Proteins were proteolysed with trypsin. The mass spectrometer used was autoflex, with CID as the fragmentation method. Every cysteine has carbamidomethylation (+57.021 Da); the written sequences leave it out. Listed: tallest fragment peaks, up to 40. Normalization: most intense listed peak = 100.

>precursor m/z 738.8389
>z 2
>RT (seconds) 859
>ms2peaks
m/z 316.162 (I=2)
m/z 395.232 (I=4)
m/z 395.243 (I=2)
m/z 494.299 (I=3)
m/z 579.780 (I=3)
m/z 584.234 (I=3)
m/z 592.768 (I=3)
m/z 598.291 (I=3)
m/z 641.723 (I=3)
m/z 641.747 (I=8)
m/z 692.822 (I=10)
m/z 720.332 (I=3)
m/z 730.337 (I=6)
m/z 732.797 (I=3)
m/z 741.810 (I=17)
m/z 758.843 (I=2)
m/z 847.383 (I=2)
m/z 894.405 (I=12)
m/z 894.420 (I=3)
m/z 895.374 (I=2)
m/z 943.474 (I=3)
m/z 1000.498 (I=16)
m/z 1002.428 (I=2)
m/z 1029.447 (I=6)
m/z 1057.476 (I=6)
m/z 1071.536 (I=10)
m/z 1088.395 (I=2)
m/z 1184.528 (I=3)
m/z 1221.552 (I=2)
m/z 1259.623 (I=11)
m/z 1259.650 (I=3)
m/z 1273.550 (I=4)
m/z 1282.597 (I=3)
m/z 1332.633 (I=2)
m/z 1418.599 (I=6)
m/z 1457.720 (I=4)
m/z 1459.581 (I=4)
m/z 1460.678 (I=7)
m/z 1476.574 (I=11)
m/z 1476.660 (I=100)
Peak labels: 943.474 (y(8)+) | 1000.498 (y(9)+) | 1071.536 (y(10)+) | 579.780 (y(11)++) | 1259.623 (y(12)+) | 1273.550 (b(12)+) | 730.337 (prec-NH3++) | 1476.660 (prec+)
Candidate peptides:
#1 GCTSAGPHFNPFGK	90%
Formula: C65H93N19O19S; Monoisotopic mass: 1475.6616 Da; Precursor error: +1.1 ppm; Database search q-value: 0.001